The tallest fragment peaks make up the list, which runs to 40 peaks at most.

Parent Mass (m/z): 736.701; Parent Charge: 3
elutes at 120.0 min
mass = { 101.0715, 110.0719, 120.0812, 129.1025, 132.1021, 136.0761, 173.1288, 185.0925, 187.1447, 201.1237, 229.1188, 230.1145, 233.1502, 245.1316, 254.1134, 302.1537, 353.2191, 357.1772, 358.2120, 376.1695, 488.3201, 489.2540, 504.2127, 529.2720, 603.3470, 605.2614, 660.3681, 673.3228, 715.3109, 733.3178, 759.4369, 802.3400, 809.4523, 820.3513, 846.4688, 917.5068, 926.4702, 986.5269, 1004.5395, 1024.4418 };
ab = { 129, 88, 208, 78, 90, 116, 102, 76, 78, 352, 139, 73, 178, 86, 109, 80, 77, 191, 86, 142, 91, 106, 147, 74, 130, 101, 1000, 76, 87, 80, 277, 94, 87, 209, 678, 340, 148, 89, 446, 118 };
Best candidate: DIQM(ox)TQSPSSLSASVGDRVTI 0.99
Modifications: oxidation on M4 | Elemental formula: C90H154N26O36S | Bonds covered: 15 of 20 | Residues the ladder does not order: D1-I2, P8-L11, R18-V19
Ions assigned: 101.0715 [immonium Q], 132.1021 [y1], 185.0925 [int SP], 201.1237 [a2], 229.1188 [b2], 230.1145 [int TQ], 233.1502 [y2], 357.1772 [b3], 488.3201 [y4], 504.2127 [b4], 603.3470 [y5], 605.2614 [b5], 660.3681 [y6], 715.3109 [b6-H2O], 733.3178 [b6], 759.4369 [y7], 802.3400 [b7-H2O], 820.3513 [b7], 846.4688 [y8], 917.5068 [y9], 986.5269 [y10-H2O], 1004.5395 [y10]

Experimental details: Species of origin: Homo sapiens. The sample: material: stimulated saliva; extract: LysC and trypsin digest; method: nano-LC C18 reversed phase, Q Exactive HF, top12 DDA HCD. Ion dissociation was performed by HCD.